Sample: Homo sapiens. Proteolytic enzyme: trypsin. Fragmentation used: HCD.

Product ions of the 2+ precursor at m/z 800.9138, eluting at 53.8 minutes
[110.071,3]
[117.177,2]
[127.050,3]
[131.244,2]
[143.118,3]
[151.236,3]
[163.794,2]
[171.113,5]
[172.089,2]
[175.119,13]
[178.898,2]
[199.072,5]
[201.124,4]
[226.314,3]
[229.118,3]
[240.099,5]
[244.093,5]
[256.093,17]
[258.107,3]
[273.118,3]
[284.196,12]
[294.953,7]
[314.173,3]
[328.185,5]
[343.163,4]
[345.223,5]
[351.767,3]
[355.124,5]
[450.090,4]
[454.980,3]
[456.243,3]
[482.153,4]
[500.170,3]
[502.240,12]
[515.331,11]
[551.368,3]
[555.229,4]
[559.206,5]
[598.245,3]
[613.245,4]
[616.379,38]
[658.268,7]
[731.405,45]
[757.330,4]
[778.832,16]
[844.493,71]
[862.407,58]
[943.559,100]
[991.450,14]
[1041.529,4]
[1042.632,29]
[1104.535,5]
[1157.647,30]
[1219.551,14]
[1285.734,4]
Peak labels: 175.119 -> y1; 345.223 -> y3; 515.331 -> y5; 616.379 -> y6; 731.405 -> y7; 844.493 -> y8; 943.559 -> y9; 1042.632 -> y10; 1157.647 -> y11; 1285.734 -> y12; 559.206 -> b5; 658.268 -> b6; 757.330 -> b7; 143.118 -> int. GL-CO; 171.113 -> int. GL; 201.124 -> int. ID-CO; 229.118 -> int. ID; 240.099 -> int. EQ-H2O; 244.093 -> int. QD; 258.107 -> int. EQ; 284.196 -> int. LGL; 314.173 -> int. DVV; 328.185 -> int. VID; 343.163 -> int. QDV
Candidates:
1) (ac)-GSEQDVVIDTGLGLR 99%
Modifications: acetylation on the N-terminus
Chemical formula: C67H113N19O26
Calculated monoisotopic mass: 1599.8104 Da
Matched intensity: 66%
Organism: Homo sapiens
Precursor neutral mass: 1599.813 Da
Order taken from the database: G1-E3, G11-L12, G13-L14